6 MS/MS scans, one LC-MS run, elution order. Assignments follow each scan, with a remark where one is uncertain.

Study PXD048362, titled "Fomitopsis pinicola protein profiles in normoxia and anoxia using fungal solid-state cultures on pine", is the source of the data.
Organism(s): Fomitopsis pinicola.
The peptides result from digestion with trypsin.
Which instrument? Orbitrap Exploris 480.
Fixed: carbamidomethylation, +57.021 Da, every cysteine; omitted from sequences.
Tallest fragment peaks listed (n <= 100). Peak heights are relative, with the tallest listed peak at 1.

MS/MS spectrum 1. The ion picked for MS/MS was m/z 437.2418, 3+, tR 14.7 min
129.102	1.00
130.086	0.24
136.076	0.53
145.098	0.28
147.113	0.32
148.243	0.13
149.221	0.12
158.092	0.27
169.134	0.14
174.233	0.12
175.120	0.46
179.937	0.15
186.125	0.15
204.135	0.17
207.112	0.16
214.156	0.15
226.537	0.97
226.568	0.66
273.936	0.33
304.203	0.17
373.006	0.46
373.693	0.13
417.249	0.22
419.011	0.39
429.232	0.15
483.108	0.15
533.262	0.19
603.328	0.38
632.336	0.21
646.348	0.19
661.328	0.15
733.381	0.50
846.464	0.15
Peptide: KTAYISDEVKR
Est. probability: 90%
Runners-up: none close
Precursor error: -0.1 ppm
Bond coverage: 4 of 10
Assignments: 136.076 (Y immonium), 733.381 (y6), 175.120 (y1), 158.092 (y1-NH3), 646.348 (y5), 846.464 (y7)

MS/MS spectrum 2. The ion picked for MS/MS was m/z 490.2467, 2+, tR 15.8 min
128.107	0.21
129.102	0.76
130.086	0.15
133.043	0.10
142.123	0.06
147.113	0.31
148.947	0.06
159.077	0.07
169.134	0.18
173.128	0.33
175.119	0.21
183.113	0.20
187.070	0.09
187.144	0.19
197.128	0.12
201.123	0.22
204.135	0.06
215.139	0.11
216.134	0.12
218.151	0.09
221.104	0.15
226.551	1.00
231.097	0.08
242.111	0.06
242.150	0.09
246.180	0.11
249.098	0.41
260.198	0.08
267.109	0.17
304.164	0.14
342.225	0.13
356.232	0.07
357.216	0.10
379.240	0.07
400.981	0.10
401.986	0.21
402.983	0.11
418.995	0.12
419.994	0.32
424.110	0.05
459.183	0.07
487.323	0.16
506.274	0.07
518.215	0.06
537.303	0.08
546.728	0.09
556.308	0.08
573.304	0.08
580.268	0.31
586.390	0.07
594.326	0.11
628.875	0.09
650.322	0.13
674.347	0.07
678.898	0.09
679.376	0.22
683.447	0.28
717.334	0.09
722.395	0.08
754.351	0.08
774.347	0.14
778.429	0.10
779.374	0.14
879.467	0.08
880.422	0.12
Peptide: VTEGSPYAR
Est. probability: 85%
Runners-up: something unlisted (prob. 15%)
Precursor error: +1.8 ppm
Bond coverage: 5 of 8
Protein: RNA helicase (FOMPIDRAFT_135412, S8ELN3)
Residues: 864-872
Assignments: 173.128 (a2), 201.123 (b2), 175.119 (y1), 183.113 (b2-H2O), 779.374 (y7), 650.322 (y6), 880.422 (y8), 506.274 (y4)

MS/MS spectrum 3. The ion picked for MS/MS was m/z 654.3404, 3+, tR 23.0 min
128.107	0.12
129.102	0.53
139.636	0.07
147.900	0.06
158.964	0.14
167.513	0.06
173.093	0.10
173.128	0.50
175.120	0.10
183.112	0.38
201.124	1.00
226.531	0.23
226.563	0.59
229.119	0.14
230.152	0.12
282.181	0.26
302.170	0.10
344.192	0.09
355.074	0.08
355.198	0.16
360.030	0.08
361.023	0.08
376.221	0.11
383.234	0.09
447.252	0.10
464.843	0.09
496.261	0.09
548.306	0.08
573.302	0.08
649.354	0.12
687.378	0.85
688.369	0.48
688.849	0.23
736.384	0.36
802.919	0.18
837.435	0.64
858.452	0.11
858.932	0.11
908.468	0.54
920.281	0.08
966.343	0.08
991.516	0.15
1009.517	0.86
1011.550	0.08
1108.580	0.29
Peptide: unknown

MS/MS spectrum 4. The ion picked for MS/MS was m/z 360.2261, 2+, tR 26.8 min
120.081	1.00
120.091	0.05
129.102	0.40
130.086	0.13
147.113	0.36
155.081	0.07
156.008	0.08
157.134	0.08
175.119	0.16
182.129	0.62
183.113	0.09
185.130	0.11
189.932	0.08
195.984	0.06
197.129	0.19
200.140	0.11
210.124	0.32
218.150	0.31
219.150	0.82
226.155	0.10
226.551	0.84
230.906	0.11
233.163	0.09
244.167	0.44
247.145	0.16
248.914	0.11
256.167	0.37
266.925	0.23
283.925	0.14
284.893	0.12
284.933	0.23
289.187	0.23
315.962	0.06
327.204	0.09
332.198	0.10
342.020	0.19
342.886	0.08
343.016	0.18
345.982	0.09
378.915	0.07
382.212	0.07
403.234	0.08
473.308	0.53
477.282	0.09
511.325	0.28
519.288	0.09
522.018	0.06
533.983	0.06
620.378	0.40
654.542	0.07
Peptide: VFLAAAK
Est. probability: 80%
Runners-up: something unlisted (prob. 20%)
Assignments: 120.081 (F immonium), 219.150 (a2), 473.308 (y5), 129.102 (y1-H2O), 620.378 (y6), 256.167 (internal LAA), 147.113 (y1), 218.150 (y2), 289.187 (y3), 247.145 (b2), 130.086 (y1-NH3), 200.140 (y2-H2O), 332.198 (internal FLA), 327.204 (internal LAAA), 403.234 (internal FLAA)

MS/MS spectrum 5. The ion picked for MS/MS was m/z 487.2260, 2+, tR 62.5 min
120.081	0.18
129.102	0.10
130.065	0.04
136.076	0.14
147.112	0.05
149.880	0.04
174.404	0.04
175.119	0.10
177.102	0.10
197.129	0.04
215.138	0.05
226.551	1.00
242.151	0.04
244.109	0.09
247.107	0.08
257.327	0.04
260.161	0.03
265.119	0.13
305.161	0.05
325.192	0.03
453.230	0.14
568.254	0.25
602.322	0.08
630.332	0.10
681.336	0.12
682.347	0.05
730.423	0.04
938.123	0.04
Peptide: EYLDMFR
Est. probability: 85%
Runners-up: something unlisted (prob. 15%)
Precursor error: -0.1 ppm
Bond coverage: 4 of 6
Protein: NADH flavin oxidoreductase/NADH oxidase (FOMPIDRAFT_147664, S8FIH8)
Residues: 147-153
Assignments: 568.254 (y4), 120.081 (F immonium), 453.230 (y3), 136.076 (Y immonium), 265.119 (a2), 681.336 (y5), 175.119 (y1), 305.161 (y2-NH3)

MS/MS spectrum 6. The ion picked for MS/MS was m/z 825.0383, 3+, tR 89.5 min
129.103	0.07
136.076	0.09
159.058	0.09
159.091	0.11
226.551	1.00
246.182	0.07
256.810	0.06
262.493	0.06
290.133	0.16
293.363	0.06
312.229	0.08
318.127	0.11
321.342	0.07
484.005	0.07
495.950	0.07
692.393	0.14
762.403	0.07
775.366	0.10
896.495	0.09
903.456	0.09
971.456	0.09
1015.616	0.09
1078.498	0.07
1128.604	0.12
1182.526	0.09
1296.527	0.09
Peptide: MWDNFQELLDYDKDEDLQR
Est. probability: 60%
Runners-up: something unlisted (prob. 40%)
Assignments: 290.133 (a2), 318.127 (b2), 159.091 (W immonium), 775.366 (y6), 136.076 (Y immonium), 903.456 (y7), 1078.498 (y17++)